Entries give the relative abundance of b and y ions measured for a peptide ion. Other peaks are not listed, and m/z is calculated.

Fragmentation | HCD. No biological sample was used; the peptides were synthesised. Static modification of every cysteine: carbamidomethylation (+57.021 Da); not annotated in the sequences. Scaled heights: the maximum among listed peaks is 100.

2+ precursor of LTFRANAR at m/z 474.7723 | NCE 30
- 175.119 [100] [y1]
- 215.139 [67] [b2]
- 246.156 [6] [y2]
- 360.199 [8] [y3]
- 367.706 [85] [y6 2+]
- 418.230 [21] [y7 2+]
- 431.236 [67] [y4]
- 518.309 [16] [b4]
- 703.389 [23] [b6]
- 734.406 [52] [y6]
- 774.426 [52] [b7]

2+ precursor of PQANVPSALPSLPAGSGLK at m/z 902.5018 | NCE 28
- 147.113 [1] [y1]
- 226.119 [20] [b2]
- 297.156 [18] [b3]
- 317.218 [1] [y3]
- 404.250 [1] [y4]
- 411.199 [28] [b4]
- 461.272 [2] [y5]
- 510.267 [68] [b5]
- 607.320 [2] [b6]
- 629.362 [26] [y7]
- 647.872 [3] [y14 2+]
- 694.352 [1] [b7]
- 742.446 [2] [y8]
- 765.389 [3] [b8]
- 829.478 [2] [y9]
- 853.975 [1] [y18 2+]
- 878.473 [13] [b9]
- 926.531 [43] [y10]
- 1039.615 [8] [y11]
- 1062.558 [1] [b11]
- 1110.652 [3] [y12]
- 1175.642 [3] [b12]
- 1197.684 [4] [y13]
- 1294.737 [100] [y14]
- 1393.805 [3] [y15]
- 1507.848 [2] [y16]
- 1578.885 [3] [y17]

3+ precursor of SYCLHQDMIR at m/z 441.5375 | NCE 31
- 175.119 [22] [y1]
- 251.103 [8] [b2]
- 288.203 [5] [y2]
- 400.198 [100] [y6 2+]
- 419.243 [23] [y3]
- 456.740 [16] [y7 2+]
- 534.270 [26] [y4]
- 536.755 [71] [y8 2+]
- 618.287 [11] [y9 2+]
- 662.329 [65] [y5]
- 799.388 [56] [y6]
- 912.472 [8] [y7]

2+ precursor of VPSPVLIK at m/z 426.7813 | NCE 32
- 147.113 [19] [y1]
- 197.128 [22] [b2]
- 260.197 [13] [y2]
- 284.160 [14] [b3]
- 285.205 [18] [y5 2+]
- 328.721 [1] [y6 2+]
- 373.281 [20] [y3]
- 377.247 [91] [y7 2+]
- 381.213 [17] [b4]
- 472.349 [6] [y4]
- 480.282 [2] [b5]
- 569.402 [100] [y5]
- 593.366 [2] [b6]
- 656.434 [71] [y6]
- 753.487 [49] [y7]

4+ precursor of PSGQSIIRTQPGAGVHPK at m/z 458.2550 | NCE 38
- 147.113 [29] [y1]
- 185.092 [33] [b2]
- 191.116 [5] [y3 2+]
- 242.114 [12] [b3]
- 244.166 [100] [y2]
- 269.161 [9] [y5 2+]
- 370.172 [27] [b4]
- 381.224 [31] [y3]
- 381.716 [16] [y8 2+]
- 420.240 [14] [b8 2+]
- 457.204 [29] [b5]
- 470.764 [15] [b9 2+]
- 480.293 [9] [y4]
- 534.793 [38] [b10 2+]
- 537.314 [53] [y5]
- 570.288 [7] [b6]
- 608.352 [40] [y6]
- 630.862 [12] [y12 2+]
- 647.349 [8] [b13 2+]
- 665.373 [40] [y7]
- 730.920 [6] [y14 2+]
- 762.426 [16] [y8]
- 839.473 [7] [b8]

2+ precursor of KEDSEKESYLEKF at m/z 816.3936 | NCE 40
- 166.086 [9] [y1]
- 258.145 [47] [b2]
- 294.181 [100] [y2]
- 373.172 [27] [b3]
- 423.224 [13] [y3]
- 460.204 [12] [b4]
- 467.212 [4] [b8 2+]
- 589.246 [40] [b5]
- 717.341 [24] [b6]
- 786.403 [5] [y6]
- 846.384 [7] [b7]
- 933.416 [9] [b8]
- 1096.479 [13] [b9]
- 1209.563 [7] [b10]
- 1338.606 [5] [b11]

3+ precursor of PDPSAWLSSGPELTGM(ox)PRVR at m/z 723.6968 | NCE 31
- 175.119 [18] [y1]
- 213.087 [63] [b2]
- 310.140 [4] [b3]
- 397.172 [9] [b4]
- 468.209 [12] [b5]
- 473.269 [4] [y8 2+]
- 586.316 [10] [y10 2+]
- 614.827 [20] [y11 2+]
- 654.288 [12] [b6]
- 658.343 [24] [y12 2+]
- 701.859 [100] [y13 2+]
- 758.401 [83] [y14 2+]
- 767.372 [5] [b7]
- 851.441 [67] [y15 2+]
- 886.959 [40] [y16 2+]
- 930.475 [36] [y17 2+]
- 979.002 [72] [y18 2+]
- 1036.515 [15] [y19 2+]

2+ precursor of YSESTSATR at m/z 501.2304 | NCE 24
- 175.119 [3] [y1]
- 251.103 [50] [b2]
- 347.204 [10] [y3]
- 380.145 [5] [b3]
- 434.236 [23] [y4]
- 467.177 [6] [b4]
- 535.283 [29] [y5]
- 622.315 [77] [y6]
- 751.358 [100] [y7]
- 838.390 [67] [y8]

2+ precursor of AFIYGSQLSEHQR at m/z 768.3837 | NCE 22
- 175.119 [8] [y1]
- 219.113 [41] [b2]
- 303.178 [28] [y2]
- 332.197 [55] [b3]
- 440.236 [13] [y3]
- 521.257 [25] [y9 2+]
- 569.279 [10] [y4]
- 602.789 [100] [y10 2+]
- 656.311 [42] [y5]
- 659.331 [90] [y11 2+]
- 767.372 [23] [b7]
- 769.395 [36] [y6]
- 880.456 [12] [b8]
- 897.454 [12] [y7]
- 984.486 [31] [y8]
- 1041.507 [84] [y9]
- 1204.571 [82] [y10]
- 1233.590 [22] [b11]
- 1361.648 [21] [b12]

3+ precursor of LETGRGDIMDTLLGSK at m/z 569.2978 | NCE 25
- 147.113 [5] [y1]
- 243.134 [27] [b2]
- 291.166 [5] [y3]
- 367.208 [2] [y7 2+]
- 404.250 [6] [y4]
- 421.722 [5] [b8 2+]
- 432.728 [4] [y8 2+]
- 517.334 [3] [y5]
- 544.756 [2] [b10 2+]
- 557.304 [10] [b5]
- 595.280 [2] [b11 2+]
- 681.856 [7] [y13 2+]
- 729.353 [7] [b7]
- 732.380 [100] [y14 2+]
- 796.901 [34] [y15 2+]
- 842.437 [9] [b8]
- 864.450 [9] [y8]

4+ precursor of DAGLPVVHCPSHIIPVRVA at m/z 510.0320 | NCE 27
- 187.071 [14] [b2]
- 189.123 [1] [y2]
- 244.093 [13] [b3]
- 271.176 [2] [y5 2+]
- 357.177 [3] [b4]
- 462.587 [1] [y12 3+]
- 495.610 [3] [y13 3+]
- 528.633 [2] [y14 3+]
- 541.346 [20] [y5]
- 544.832 [1] [y10 2+]
- 560.984 [100] [y15 3+]
- 598.678 [4] [y16 3+]
- 617.686 [39] [y17 3+]
- 624.848 [5] [y11 2+]
- 635.803 [1] [b12 2+]
- 641.365 [6] [y18 3+]
- 654.430 [6] [y6]
- 693.377 [9] [y12 2+]
- 742.911 [8] [y13 2+]
- 767.514 [3] [y7]
- 792.446 [3] [y14 2+]
- 840.972 [8] [y15 2+]

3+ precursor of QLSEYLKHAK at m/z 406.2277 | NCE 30
- 147.113 [49] [y1]
- 178.108 [4] [y3 2+]
- 218.150 [25] [y2]
- 242.150 [4] [b2]
- 242.156 [4] [y4 2+]
- 298.698 [4] [y5 2+]
- 355.209 [47] [y3]
- 380.229 [43] [y6 2+]
- 444.751 [18] [y7 2+]
- 483.304 [46] [y4]
- 488.267 [100] [y8 2+]
- 500.267 [4] [b8 2+]
- 535.785 [21] [b9 2+]
- 544.809 [10] [y9 2+]
- 596.388 [37] [y5]
- 759.451 [45] [y6]

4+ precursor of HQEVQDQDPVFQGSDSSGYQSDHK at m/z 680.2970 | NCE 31
- 147.113 [12] [y1]
- 198.087 [2] [b3 2+]
- 200.103 [2] [y3 2+]
- 247.622 [3] [b4 2+]
- 266.125 [32] [b2]
- 284.172 [32] [y2]
- 311.651 [13] [b5 2+]
- 369.164 [9] [b6 2+]
- 389.180 [3] [y6 2+]
- 395.167 [37] [b3]
- 399.199 [6] [y3]
- 417.691 [6] [y7 2+]
- 433.194 [2] [b7 2+]
- 461.207 [6] [y8 2+]
- 486.231 [26] [y4]
- 490.707 [15] [b8 2+]
- 494.236 [94] [b4]
- 504.723 [10] [y9 2+]
- 514.887 [4] [y14 3+]
- 539.233 [18] [b9 2+]
- 562.236 [6] [y10 2+]
- 580.260 [47] [y16 3+]
- 605.752 [8] [y11 2+]
- 614.289 [20] [y5]
- 622.294 [80] [b5]
- 634.263 [37] [y12 2+]
- 662.302 [6] [b11 2+]
- 698.292 [22] [y13 2+]
- 737.321 [43] [b6]
- 771.826 [88] [y14 2+]
- 777.353 [10] [y6]
- 821.361 [18] [y15 2+]
- 834.374 [28] [y7]
- 865.380 [15] [b7]
- 869.887 [100] [y16 2+]
- 921.406 [19] [y8]
- 927.400 [15] [y17 2+]
- 980.407 [87] [b8]
- 1008.438 [16] [y9]
- 1123.465 [10] [y10]
- 1176.528 [11] [b10]
- 1210.497 [10] [y11]
- 1267.519 [45] [y12]
- 1395.577 [8] [y13]
- 1542.646 [8] [y14]